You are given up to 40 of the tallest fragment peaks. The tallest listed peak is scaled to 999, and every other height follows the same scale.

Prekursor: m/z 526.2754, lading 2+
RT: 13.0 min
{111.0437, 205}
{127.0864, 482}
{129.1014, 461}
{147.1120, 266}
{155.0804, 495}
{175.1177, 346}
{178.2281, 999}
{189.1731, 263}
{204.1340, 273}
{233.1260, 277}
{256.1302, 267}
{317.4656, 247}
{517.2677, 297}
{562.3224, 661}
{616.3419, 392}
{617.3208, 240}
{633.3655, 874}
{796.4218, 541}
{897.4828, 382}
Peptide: GPTYASSAIGK
Probability: 0.99
Formula: C46H74N12O16
Calculated mass: 1050.5346 Da
Precursor mass error: +1.6 ppm
Intensity explained: 68%
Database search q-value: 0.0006
Protein match: C-phycocyanin alpha chain (cpcA, Q1XDA9)
Residues: 71-81
Cleavage: one end was not made by the enzyme
Matched peaks: {"633.3655": "y7+", "562.3224": "y6+", "796.4218": "y8+", "155.0804": "b2+", "127.0864": "a2+", "129.1014": "y1-H2O+", "616.3419": "y7-NH3+", "897.4828": "y9+", "517.2677": "precursor-H2O++", "204.1340": "y2+", "256.1302": "b3+", "147.1120": "y1+"}

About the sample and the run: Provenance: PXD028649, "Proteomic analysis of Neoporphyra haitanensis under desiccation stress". The biological source of the sample is Pyropia haitanensis. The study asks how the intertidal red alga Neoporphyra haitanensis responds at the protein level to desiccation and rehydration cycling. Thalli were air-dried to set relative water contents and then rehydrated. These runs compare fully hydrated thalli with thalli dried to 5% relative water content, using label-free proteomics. Digestion enzyme: trypsin. Spectra from Orbitrap Fusion Lumos, fragmentation method HCD.